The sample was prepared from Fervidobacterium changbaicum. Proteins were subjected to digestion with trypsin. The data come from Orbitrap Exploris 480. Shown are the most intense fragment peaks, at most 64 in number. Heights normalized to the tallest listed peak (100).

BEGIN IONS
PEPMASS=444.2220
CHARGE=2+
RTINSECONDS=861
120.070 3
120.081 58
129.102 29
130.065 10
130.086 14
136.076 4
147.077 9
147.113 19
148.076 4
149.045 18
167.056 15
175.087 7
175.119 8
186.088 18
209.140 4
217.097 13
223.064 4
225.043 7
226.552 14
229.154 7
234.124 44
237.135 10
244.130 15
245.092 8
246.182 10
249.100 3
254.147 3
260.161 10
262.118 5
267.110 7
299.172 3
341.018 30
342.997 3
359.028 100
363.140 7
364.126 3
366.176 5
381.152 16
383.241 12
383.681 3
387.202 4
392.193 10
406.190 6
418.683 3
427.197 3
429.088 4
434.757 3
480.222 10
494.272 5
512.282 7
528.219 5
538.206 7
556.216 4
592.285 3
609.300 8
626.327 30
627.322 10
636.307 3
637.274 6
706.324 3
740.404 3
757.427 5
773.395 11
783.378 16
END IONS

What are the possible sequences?
* NFNEHVK 0.99

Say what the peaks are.
120.081  imm F
129.102  y1-H2O
130.086  y1-NH3
147.113  y1
229.154  y2-NH3
234.124  a2
245.092  b2-NH3
246.182  y2
262.118  b2
363.140  internal-NEH-H2O
366.176  internal-EHV
381.152  internal-NEH
383.241  y3
387.202  y6++
480.222  internal-NEHV
494.272  y4-H2O
512.282  y4
528.219  internal-FNEH
609.300  y5-NH3
626.327  y5
773.395  y6

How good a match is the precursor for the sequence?
The calculated m/z equals 444.2221; accordingly, the error equals -0.3 ppm.

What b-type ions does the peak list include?
b2.

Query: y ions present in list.
y1, y2, y3, y4, y5 and y6.